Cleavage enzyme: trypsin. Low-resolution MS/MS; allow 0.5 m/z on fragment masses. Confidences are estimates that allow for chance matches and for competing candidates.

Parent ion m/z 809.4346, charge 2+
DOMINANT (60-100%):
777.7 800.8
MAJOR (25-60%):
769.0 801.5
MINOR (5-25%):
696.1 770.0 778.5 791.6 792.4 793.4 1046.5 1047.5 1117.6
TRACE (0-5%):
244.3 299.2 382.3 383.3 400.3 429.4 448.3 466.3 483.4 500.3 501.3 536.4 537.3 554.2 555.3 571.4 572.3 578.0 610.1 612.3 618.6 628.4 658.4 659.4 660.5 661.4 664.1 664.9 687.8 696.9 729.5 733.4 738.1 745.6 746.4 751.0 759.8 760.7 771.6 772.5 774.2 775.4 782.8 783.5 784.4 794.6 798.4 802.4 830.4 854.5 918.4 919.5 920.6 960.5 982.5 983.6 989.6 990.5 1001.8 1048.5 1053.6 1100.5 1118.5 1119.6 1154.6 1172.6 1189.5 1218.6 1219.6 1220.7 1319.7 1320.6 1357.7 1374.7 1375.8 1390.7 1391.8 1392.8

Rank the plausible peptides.
QVATTAGAM[+15.9949]LSAAGKPK (secure, 99%)

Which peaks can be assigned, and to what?
429.4 -> y4, 500.3 -> y5, 571.4 -> y6, 658.4 -> y7, 918.4 -> y9, 989.6 -> y10, 1046.5 -> y11, 1117.6 -> y12, 1319.7 -> y14, 660.5 -> y14++, 1390.7 -> y15, 696.1 -> y15++, 572.3 -> b6, 1047.5 -> b11, 1118.5 -> b12, 1374.7 -> b15, 800.8 -> precursor-H2O++, 659.4 -> y7 isotope, 919.5 -> y9 isotope, 990.5 -> y10 isotope, 1048.5 -> b11 isotope, 1119.6 -> b12 isotope, 1320.6 -> y14 isotope, 1375.8 -> b15 isotope, 1391.8 -> y15 isotope

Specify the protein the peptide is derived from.
Uncharacterized protein (A0A8W8HW99), residues 5 to 21 (other genes whose proteins hold it: 1).

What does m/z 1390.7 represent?
The ion y15 gives the peak at m/z 1390.7; it corresponds to the last 15 residues (ATTAGAMLSAAGKPK), charge 1+.